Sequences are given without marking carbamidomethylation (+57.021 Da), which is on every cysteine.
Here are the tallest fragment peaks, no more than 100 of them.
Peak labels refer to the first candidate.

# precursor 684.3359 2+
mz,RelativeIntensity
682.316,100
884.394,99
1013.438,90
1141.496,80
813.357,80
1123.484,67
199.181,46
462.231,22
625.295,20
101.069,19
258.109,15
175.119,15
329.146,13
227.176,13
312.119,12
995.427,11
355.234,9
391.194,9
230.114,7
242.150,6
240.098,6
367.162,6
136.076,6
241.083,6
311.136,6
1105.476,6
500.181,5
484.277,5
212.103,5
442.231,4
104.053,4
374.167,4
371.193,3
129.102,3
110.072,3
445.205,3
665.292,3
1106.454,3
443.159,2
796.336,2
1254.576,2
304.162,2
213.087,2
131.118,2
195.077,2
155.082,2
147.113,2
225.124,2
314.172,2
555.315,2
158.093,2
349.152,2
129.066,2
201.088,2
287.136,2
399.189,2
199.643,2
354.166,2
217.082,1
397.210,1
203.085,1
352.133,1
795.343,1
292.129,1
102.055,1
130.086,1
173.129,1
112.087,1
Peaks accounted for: 175.119 [y_1], 304.162 [y_2], 391.194 [y_3], 462.231 [y_4], 625.295 [y_5], 682.316 [y_6], 813.357 [y_7], 884.394 [y_8], 1013.438 [y_9], 1141.496 [y_10], 1254.576 [y_11], 227.176 [b_2], 355.234 [b_3], 484.277 [b_4], 555.315 [b_5], 158.093 [y_1-NH3], 287.136 [y_2-NH3], 374.167 [y_3-NH3], 445.205 [y_4-NH3], 665.292 [y_6-NH3], 795.343 [y_7-H2O], 796.336 [y_7-NH3], 995.427 [y_9-H2O], 1123.484 [y_10-H2O], 199.181 [a_2], 201.088 [internal EA], 203.085 [internal AM], 217.082 [internal SE], 230.114 [internal QE-CO], 240.098 [internal QE-H2O], 242.150 [internal IQ], 258.109 [internal QE], 292.129 [internal GYA], 311.136 [internal QEA-H2O], 329.146 [internal QEA], 352.133 [internal MGY], 371.193 [internal IQE], 442.231 [internal IQEA], 101.069 [Imm-Q], 102.055 [Imm-E], 104.053 [Imm-M], 112.087 [Imm-R-NH3], 136.076 [Imm-Y]
Candidates, best first:
1) LIQEAMGYASER: 99%
Modified residues: none | Formula: C58H94N16O20S | Monoisotopic mass: 1366.6551 Da | Mass error: +1.6 ppm | Matched intensity: 91% | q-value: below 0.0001 | Neutral mass: 1366.657 Da | Residues the ladder does not order: none

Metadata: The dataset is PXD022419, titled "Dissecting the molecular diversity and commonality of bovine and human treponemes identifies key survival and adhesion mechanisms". Recorded for this sample: organism: Treponema phagedenis; material: cell pellet. The proteins were cleaved with trypsin. The measurements were made on Q Exactive.